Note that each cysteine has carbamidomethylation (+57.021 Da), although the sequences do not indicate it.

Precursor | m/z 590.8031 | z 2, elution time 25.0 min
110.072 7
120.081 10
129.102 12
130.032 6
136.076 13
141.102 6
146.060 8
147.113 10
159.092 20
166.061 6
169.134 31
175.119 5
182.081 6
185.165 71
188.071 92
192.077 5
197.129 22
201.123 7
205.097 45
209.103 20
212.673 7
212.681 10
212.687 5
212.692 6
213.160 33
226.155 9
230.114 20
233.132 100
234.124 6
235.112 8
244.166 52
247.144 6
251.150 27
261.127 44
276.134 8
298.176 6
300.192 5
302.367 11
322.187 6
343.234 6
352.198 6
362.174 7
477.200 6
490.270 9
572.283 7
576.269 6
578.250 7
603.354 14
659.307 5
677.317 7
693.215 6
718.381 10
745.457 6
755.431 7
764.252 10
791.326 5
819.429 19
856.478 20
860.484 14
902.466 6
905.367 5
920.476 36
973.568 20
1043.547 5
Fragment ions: 233.132 a2, 244.166 y2, 261.127 b2, 920.476 y8, 197.129 b2-CH4SO, 856.478 y8-CH4SO, 819.429 y7, 603.354 y5, 129.102 y1-H2O, 718.381 y6, 147.113 y1, 226.155 y2-H2O, 490.270 y4, 755.431 y7-CH4SO, 362.174 b3, 578.250 b5, 298.176 b3-CH4SO, 477.200 internal-TDIM[Oxidation], 343.234 y3, 902.466 y8-H2O
Candidates, best first: {"M[Oxidation]LTTDIM[Oxidation]VPK": "99%"}
Calculated mass: 1179.5879 Da
Mass error: +3.1 ppm
Explained intensity: 39%
Bonds covered: 8 of 9
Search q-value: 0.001
Precursor neutral mass: 1179.592 Da

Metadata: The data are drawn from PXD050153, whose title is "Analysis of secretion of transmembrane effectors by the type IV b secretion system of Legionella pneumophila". organism=Legionella pneumophila. Sucrose gradient membrane fractionation into 12 fractions, optional 8 M urea extraction, SDS-PAGE, in-gel trypsin/chymotrypsin digestion; Easy-nLC 1200 reversed phase 57 or 87 min gradient, Q Exactive HF data-dependent HCD. Enzymatic digestion was performed using trypsin. Fragmentation by HCD.